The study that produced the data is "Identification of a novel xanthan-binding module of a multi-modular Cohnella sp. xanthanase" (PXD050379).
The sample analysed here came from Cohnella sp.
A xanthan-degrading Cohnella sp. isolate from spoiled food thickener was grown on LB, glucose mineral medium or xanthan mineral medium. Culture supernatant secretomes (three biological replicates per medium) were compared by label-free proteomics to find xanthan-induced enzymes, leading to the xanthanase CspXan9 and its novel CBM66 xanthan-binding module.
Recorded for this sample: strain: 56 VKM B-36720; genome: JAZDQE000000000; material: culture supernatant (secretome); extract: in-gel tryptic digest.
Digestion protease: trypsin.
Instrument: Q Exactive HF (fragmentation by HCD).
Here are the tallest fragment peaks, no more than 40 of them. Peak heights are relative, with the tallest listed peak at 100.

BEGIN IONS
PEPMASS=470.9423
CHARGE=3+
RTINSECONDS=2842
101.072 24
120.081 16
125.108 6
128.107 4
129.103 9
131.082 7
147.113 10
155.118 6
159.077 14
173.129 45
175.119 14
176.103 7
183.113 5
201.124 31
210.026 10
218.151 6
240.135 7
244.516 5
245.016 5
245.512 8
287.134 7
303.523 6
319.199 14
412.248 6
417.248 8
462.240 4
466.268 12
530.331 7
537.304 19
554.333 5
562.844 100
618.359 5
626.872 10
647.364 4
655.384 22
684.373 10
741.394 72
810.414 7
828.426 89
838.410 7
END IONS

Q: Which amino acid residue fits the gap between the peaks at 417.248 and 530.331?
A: They sit 113.083 apart, and that matches leucine or isoleucine (L/I) (residue mass 113.084).

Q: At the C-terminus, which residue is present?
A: Arginine (R).

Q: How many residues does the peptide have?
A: The peptide has 12 residues.

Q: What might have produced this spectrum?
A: TGQPIRDIILER
Confidence: 99%

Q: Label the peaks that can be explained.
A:
mz,ion
175.119,y1
417.248,y3
530.331,y4
562.844,y9^2
626.872,y10^2
655.384,y11^2
159.077,b2
287.134,b3
554.333,b10^2
618.359,y10-NH3^2
131.082,a2
101.072,Imm-Q